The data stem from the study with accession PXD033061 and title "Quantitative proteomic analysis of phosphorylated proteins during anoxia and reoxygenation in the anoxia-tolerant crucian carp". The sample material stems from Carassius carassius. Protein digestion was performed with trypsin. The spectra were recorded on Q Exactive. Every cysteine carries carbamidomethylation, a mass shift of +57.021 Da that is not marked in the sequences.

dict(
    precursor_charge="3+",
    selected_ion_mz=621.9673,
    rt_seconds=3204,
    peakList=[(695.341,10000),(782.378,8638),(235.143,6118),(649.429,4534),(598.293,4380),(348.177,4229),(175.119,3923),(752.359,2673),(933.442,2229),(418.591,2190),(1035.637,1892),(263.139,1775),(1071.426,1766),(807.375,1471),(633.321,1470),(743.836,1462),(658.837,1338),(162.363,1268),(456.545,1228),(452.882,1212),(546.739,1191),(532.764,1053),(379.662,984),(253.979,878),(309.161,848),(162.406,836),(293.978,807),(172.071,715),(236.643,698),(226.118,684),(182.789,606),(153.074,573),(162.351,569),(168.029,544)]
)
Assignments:
| m/z | ion |
|---|---|
| 175.119 | y1 +R |
| 598.293 | y5 |
| 695.341 | y6 +P |
| 348.177 | y6²⁺ |
| 782.378 | y7 +S |
Leading candidate: DGKYDLDFKSPPNPDR
Estimated probability: 0.90
PTMs: none
Formula: C82H122N22O28
Theoretical neutral mass: 1862.8799 Da
Precursor error: +0.1 ppm
Matched intensity: 42%
Backbone bonds with an ion: 4 of 15
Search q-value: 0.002
Observed mass: 1862.880 Da
Stretches of unproven order: D1-K9, P12-D15